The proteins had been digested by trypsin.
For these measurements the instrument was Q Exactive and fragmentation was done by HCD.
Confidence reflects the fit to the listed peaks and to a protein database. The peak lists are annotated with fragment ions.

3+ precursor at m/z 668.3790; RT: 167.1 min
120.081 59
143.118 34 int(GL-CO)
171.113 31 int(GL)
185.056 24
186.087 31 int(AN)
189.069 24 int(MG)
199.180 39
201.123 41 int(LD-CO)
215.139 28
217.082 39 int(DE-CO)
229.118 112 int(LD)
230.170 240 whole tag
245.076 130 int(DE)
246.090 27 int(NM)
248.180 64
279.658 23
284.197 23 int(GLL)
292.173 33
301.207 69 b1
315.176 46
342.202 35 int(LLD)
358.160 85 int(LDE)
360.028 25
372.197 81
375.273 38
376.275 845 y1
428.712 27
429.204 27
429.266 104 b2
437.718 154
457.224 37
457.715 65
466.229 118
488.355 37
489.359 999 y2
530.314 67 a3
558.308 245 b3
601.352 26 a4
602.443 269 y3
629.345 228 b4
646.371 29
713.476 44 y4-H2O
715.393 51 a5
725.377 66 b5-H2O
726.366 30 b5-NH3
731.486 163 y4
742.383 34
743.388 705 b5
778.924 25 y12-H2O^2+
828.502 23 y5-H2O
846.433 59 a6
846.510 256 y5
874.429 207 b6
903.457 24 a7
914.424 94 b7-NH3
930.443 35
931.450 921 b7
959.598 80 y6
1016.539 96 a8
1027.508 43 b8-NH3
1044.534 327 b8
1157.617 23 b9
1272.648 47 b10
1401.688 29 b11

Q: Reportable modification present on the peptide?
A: Yes, a TMT 6/10/11-plex tag on the N-terminus and a TMT 6/10/11-plex tag on K14.

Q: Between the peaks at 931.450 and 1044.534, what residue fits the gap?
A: It works out to 113.084, which fits leucine or isoleucine (L/I) (residue mass 113.084).

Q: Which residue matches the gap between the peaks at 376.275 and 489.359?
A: Observed difference: 113.084. Matching residue: leucine or isoleucine (L/I). Residue mass: 113.084.

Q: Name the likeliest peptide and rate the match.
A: [+229.1629]-AQEANMGLLDEILK[+229.1629] (0.99)

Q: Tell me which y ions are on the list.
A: y1, y2, y3, y4, y5 and y6.

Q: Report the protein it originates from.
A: Alpha-aminoadipic semialdehyde synthase, mitochondrial (AASS, Q9UDR5), residues 115 to 128.